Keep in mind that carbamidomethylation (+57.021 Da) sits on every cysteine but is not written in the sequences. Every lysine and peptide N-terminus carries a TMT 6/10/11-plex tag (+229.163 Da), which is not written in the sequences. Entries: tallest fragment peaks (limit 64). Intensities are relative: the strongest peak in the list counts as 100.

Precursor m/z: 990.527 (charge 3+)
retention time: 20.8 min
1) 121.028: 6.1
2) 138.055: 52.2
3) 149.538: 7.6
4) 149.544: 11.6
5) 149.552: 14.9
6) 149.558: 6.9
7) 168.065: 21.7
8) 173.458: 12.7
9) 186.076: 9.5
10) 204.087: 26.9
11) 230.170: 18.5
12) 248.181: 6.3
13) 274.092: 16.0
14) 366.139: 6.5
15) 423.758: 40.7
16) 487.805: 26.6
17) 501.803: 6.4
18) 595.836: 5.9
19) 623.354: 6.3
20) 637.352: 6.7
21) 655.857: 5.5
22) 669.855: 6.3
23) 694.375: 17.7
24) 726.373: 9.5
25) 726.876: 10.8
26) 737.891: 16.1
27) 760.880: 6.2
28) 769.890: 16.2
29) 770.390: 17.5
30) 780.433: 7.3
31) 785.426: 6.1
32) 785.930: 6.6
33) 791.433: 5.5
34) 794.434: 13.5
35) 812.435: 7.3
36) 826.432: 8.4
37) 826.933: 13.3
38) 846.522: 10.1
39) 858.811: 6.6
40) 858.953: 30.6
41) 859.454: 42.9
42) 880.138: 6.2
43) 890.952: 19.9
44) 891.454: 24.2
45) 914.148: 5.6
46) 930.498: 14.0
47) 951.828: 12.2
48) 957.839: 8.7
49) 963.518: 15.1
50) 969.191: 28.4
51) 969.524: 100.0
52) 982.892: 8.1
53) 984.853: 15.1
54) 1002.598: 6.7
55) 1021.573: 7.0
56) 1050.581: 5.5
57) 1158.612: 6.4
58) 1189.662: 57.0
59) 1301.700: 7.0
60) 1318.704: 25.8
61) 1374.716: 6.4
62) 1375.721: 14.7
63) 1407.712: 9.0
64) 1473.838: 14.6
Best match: SGKDGVMGM(ox)NSIEPAKETTTNV (medium); else SGKDGVM(ox)GMNSIEPAKETTTNV (very low)
Positional isomers that this scan does not fully resolve.
Source protein: Solute carrier family 2, facilitated glucose transporter member 14 (SLC2A14, Q8TDB8) | Residues: 499-520 | Organism: Homo sapiens | Neutral mass: 2968.559 Da
Identified fragments under the best match:
* 230.170 = intact tag
* 423.758 = b4^2+
* 501.803 = b6^2+
* 595.836 = b8^2+
* 726.373 = b10^2+
* 726.876 = b10^2+ isotope
* 760.880 = b11-H2O^2+
* 769.890 = b11^2+
* 770.390 = b11^2+ isotope
* 826.432 = b12^2+
* 826.933 = b12^2+ isotope
* 890.952 = b13^2+
* 891.454 = b13^2+ isotope
* 969.191 = p-CH4SO^3+
* 984.853 = p-NH3^3+
* 1002.598 = b6
* 1021.573 = y7
* 1189.662 = y9
* 1318.704 = y10

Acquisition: Origin (species): Homo sapiens. The sample: material: sperm from semen; clinical group: normal. Enzyme used for proteolysis: trypsin. Data were collected with HCD fragmentation on Orbitrap Fusion.